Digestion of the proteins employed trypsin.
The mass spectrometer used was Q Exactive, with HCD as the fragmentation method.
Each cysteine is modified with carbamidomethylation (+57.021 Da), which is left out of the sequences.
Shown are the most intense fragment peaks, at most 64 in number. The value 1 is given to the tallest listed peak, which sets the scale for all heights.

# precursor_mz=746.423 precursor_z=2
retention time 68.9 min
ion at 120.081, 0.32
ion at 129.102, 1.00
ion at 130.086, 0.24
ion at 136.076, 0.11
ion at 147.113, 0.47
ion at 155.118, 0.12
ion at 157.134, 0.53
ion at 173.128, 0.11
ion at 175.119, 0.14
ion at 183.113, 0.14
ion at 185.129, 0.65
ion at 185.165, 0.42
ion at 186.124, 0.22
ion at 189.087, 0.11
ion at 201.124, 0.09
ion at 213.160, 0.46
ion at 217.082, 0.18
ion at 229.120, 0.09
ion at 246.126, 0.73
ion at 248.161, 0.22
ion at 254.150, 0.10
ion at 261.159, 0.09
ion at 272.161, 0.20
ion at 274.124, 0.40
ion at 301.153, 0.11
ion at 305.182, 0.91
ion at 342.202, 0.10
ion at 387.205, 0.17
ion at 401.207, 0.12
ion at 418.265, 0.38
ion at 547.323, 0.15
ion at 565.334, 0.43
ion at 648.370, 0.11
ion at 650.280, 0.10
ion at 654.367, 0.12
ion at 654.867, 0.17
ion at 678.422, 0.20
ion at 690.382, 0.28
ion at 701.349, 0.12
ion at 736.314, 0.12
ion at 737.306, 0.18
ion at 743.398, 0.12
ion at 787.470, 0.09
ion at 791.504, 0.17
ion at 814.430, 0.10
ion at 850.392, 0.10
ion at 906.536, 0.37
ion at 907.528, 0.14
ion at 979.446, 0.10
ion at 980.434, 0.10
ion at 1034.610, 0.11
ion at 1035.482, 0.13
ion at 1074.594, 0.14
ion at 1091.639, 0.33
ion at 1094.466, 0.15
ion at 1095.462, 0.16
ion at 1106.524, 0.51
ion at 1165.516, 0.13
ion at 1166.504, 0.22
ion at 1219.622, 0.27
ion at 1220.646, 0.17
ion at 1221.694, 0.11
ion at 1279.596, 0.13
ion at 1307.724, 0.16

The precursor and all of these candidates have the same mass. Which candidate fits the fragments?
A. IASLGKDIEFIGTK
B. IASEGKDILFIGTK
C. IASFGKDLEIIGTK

B

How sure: 0.99
Peak identities:
- Imm-F, 120.08
- y1-H2O, 129.10
- y1-NH3, 130.09
- y1, 147.11
- a2, 157.13
- b2, 185.13
- internal GK, 186.12
- internal SE-CO, 189.09
- internal DI-CO, 201.12
- internal SE, 217.08
- internal DI, 229.12
- y2, 248.16
- b3-H2O, 254.15
- internal LF, 261.16
- b3, 272.16
- internal GKD, 301.15
- y3, 305.18
- internal DIL, 342.20
- b4, 401.21
- y4, 418.27
- y5-H2O, 547.32
- y5, 565.33
- y12++, 654.37
- y12++ iso1, 654.87
- y6, 678.42
- b7, 701.35
- y7, 791.50
- b8, 814.43
- y8, 906.54
- y9, 1034.61
- b10, 1074.59
- y10, 1091.64
- y12, 1307.72